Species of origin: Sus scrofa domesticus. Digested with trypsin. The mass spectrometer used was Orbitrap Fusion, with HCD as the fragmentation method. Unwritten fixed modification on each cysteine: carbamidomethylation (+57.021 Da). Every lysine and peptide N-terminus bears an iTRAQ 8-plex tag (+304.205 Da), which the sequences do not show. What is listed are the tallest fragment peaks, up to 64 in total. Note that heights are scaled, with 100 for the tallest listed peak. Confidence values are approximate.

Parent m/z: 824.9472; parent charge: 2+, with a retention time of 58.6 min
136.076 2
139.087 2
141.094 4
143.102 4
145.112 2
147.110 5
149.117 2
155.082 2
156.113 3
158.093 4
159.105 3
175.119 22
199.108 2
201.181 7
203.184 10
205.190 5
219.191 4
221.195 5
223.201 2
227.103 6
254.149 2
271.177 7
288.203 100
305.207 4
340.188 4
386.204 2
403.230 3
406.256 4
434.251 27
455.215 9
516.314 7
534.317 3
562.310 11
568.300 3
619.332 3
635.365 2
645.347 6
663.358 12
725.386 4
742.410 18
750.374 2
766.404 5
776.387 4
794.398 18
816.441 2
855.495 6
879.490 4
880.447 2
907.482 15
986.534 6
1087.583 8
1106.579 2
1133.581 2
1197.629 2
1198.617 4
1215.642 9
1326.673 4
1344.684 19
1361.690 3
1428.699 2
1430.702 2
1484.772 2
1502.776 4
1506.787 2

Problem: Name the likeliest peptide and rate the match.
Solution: EQTMLPELDLR
P(correct): 0.99

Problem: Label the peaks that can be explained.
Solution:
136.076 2 unassigned
139.087 2 unassigned
141.094 4 unassigned
143.102 4 unassigned
145.112 2 unassigned
147.110 5 unassigned
149.117 2 unassigned
155.082 2 unassigned
156.113 3 unassigned
158.093 4 y1-NH3
159.105 3 unassigned
175.119 22 y1
199.108 2 internal PE-CO
201.181 7 unassigned
203.184 10 unassigned
205.190 5 unassigned
219.191 4 unassigned
221.195 5 unassigned
223.201 2 unassigned
227.103 6 internal PE
254.149 2 unassigned
271.177 7 y2-NH3
288.203 100 y2
305.207 4 unassigned
340.188 4 internal LPE
386.204 2 y3-NH3
403.230 3 y3
406.256 4 a1
434.251 27 b1
455.215 9 internal PELD
516.314 7 y4
534.317 3 a2
562.310 11 b2
568.300 3 internal PELDL
619.332 3 unassigned
635.365 2 a3
645.347 6 unassigned
663.358 12 b3
725.386 4 y6-NH3
742.410 18 y6
750.374 2 unassigned
766.404 5 a4
776.387 4 b4-H2O
794.398 18 b4
816.441 2 prec-NH3²⁺
855.495 6 y7
879.490 4 a5
880.447 2 unassigned
907.482 15 b5
986.534 6 y8
1087.583 8 y9
1106.579 2 unassigned
1133.581 2 b7
1197.629 2 y10-H2O
1198.617 4 y10-NH3
1215.642 9 y10
1326.673 4 unassigned
1344.684 19 unassigned
1361.690 3 b9
1428.699 2 unassigned
1430.702 2 unassigned
1484.772 2 unassigned
1502.776 4 unassigned
1506.787 2 unassigned

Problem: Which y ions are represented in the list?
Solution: y1, y2, y3, y4, y6, y7, y8, y9 and y10.

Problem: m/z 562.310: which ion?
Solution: It is b2 at m/z 562.310: the first 2 residues (EQ), charge 1+.

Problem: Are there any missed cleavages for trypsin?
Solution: The peptide contains none.